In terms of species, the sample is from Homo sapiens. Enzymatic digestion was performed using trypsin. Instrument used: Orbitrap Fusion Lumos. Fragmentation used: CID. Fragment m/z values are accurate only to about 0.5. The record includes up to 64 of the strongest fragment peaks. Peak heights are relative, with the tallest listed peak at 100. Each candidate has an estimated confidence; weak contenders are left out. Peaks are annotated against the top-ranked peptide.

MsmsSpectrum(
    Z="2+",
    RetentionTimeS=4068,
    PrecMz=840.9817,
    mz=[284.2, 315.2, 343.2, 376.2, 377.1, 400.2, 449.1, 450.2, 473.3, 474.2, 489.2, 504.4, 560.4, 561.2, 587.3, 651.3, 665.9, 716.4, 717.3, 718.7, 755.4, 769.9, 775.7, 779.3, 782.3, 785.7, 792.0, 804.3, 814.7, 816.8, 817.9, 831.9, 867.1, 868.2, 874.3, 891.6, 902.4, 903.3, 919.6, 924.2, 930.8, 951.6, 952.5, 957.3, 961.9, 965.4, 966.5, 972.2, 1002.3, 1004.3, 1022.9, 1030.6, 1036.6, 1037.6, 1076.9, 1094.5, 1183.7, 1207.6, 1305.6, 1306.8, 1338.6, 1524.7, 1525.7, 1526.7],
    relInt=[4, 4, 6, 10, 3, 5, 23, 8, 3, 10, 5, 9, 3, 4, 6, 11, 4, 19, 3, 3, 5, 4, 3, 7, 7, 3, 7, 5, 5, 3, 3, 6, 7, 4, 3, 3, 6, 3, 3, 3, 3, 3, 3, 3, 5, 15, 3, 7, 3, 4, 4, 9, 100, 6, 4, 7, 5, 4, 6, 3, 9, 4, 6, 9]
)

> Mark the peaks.
y1 at 376.2, y2 at 504.4, y3 at 651.3, y4 at 779.3, y5 at 965.4, y6 at 1094.5, y7 at 1207.6, y8 at 1338.6, b1 at 343.2, b2 at 474.2, b3 at 587.3, b4 at 716.4, b5 at 902.4, b6 at 1030.6, b8 at 1305.6, a1 at 315.2, precursor-18^2 at 831.9, y1+i at 377.1, b4+i at 717.3, b5+i at 903.3, y5+i at 966.5

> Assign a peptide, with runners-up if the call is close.
1. (tmt)-LMLEWQFQK(tmt) (very strong)

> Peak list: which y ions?
y1, y2, y3, y4, y5, y6, y7 and y8.

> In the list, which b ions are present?
b1, b2, b3, b4, b5, b6 and b8.

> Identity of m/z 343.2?
The peak at m/z 343.2 comes from b1, that is, the first residue (L), charge 1+.

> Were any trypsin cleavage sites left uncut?
Count: 0.